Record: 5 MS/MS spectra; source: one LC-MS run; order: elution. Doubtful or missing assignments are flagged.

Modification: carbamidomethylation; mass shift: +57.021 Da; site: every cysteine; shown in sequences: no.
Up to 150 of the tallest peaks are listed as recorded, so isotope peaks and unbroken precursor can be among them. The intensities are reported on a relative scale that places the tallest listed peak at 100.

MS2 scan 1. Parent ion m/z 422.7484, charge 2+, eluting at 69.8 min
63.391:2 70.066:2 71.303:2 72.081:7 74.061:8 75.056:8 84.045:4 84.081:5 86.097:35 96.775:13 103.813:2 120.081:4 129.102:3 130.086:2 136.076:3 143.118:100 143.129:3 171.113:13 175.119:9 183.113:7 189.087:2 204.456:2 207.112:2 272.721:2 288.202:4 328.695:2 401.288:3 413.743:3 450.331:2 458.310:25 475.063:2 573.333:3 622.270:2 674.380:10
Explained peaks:
175.119	y1
288.202	y2
401.288	y3
458.310	y4
573.333	y5
674.380	y6
171.113	b2
328.695	y6-H2O 2+
143.118	a2
413.743	prec-H2O 2+
74.061	immonium T
86.097	immonium L/I
Peptide candidates:
1) GITDGLLR, probability 98%
PTMs: none
Mass error: +1.0 ppm

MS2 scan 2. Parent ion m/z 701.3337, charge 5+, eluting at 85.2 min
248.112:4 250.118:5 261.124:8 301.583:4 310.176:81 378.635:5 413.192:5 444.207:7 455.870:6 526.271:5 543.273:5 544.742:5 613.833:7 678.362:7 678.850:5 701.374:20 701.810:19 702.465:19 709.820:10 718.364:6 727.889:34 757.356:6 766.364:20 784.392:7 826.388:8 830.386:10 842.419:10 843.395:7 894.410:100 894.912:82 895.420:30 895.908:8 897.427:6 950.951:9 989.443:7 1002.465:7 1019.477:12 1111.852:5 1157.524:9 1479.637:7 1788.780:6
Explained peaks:
310.176	y2
897.427	y7
1157.524	y9
894.410	y14 2+
950.951	y15 2+
1019.477	y16 2+
842.419	b8
261.124	int. PY
413.192	int. FQH
444.207	int. ADKE
894.912	y14 2+ iso1
895.420	y14 2+ iso2
Peptide candidates:
1) ALADKEVDANYFQHIPYLEQEMKENTDYK, probability 90%
PTMs: none
Mass error: -2.2 ppm

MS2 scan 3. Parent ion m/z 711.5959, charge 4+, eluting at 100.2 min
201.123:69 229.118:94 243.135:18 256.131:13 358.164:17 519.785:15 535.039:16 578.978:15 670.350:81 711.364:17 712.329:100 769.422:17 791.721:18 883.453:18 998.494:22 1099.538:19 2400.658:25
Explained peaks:
670.350	y6
769.422	y7
883.453	y8
998.494	y9
1099.538	y10
229.118	b2
201.123	a2
243.135	int. IE
Peptide candidates:
1) LDAGDMISKVEVDIEETDNVGTLHDK, probability 60%

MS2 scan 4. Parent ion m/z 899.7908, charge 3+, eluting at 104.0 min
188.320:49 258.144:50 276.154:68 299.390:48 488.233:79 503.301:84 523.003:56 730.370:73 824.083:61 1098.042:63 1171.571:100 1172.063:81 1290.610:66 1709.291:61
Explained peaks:
276.154	y2
488.233	y4
730.370	y6
1290.610	y11
1098.042	y18 2+
1171.571	y19 2+
824.083	y20 3+
503.301	b4
258.144	y2-H2O
1172.063	y19 2+ iso1
Peptide candidates:
1) LNKFFEEICLLDQAFVKNPDEK, probability 90%
PTMs: only the fixed ones
Mass error: -0.5 ppm

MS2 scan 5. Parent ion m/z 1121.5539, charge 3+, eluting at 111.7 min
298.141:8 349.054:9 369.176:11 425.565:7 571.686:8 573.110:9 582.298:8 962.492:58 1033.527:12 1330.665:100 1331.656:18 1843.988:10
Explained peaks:
962.492	y9
1033.527	y10
1330.665	y13
582.298	b5
298.141	int. PEA
369.176	int. PEAA
Peptide candidates:
1) TGYFLLEDGNKIEFELYPEAAPGTVANFEK, probability 60%

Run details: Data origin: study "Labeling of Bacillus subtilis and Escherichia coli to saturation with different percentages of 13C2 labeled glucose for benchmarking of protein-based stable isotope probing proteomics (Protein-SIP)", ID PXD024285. Species listed for the study: Escherichia coli and Bacillus subtilis subsp. subtilis 6051-HGW. Sample conditions: strain: ATCC 6051; material: cells; medium: Bacillus minimal medium with glucose; treatment: glucose-2-13C labeling; dose: 0% 13C2 glucose (natural abundance). The proteins underwent trypsin digestion. Mass spectrometer: Q Exactive Plus. Fragmentation method: HCD.